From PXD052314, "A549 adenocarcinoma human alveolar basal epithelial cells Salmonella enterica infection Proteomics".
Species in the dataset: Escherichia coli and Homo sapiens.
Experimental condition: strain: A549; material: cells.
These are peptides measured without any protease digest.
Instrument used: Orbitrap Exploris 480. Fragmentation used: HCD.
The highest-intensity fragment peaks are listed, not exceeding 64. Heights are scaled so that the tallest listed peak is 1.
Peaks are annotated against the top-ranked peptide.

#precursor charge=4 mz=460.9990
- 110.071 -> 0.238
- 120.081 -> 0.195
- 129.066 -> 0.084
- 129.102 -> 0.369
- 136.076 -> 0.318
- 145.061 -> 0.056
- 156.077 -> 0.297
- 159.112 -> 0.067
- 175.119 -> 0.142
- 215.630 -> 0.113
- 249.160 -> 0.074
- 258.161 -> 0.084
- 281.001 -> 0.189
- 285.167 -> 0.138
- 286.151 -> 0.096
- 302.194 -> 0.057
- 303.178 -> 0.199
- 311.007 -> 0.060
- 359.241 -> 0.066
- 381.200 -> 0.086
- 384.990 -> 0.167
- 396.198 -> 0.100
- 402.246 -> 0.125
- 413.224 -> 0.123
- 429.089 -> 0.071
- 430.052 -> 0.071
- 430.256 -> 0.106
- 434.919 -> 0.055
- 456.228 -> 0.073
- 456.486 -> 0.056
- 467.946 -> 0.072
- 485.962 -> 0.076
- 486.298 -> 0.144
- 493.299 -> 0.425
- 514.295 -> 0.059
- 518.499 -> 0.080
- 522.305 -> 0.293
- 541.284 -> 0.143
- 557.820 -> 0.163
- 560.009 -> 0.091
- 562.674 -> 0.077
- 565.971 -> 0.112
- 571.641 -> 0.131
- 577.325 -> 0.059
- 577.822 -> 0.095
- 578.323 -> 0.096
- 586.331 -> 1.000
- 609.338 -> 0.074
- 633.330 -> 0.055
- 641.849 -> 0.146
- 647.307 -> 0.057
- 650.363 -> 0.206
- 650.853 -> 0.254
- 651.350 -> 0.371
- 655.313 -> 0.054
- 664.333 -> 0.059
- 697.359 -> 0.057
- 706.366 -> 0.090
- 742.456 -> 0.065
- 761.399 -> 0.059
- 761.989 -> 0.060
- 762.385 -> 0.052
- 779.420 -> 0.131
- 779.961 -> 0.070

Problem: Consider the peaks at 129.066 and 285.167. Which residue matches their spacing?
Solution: Difference 156.101, in line with arginine (R) (residue mass 156.101).

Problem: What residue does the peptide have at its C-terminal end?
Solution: That is arginine (R).

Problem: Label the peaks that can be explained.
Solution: 175.119 = y(1), 303.178 = y(2), 402.246 = y(3), 742.456 = y(6), 493.299 = y(8)^2+, 557.820 = y(9)^2+, 586.331 = y(10)^2+, 650.853 = y(11)^2+, 571.641 = y(14)^3+, 129.066 = b(2), 285.167 = b(3), 413.224 = b(4), 541.284 = b(5), 286.151 = y(2)-NH3, 577.325 = y(10)-H2O^2+, 577.822 = y(10)-NH3^2+, 641.849 = y(11)-H2O^2+, 706.366 = y(12)-NH3^2+, 396.198 = b(4)-NH3, 655.313 = b(12)-NH3^2+, 761.399 = b(14)-NH3^2+, 578.323 = y(10)-NH3^2+ M+1, 651.350 = y(11)^2+ M+1

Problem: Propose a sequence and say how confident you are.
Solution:
- GARQQEGESRLNLVQR: confident, 99%

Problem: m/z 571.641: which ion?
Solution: m/z 571.641: y(14)^3+, the last 14 residues (RQQEGESRLNLVQR), charge 3+.

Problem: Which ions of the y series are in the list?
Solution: y1, y2, y3, y6, y8, y9, y10, y11 and y14.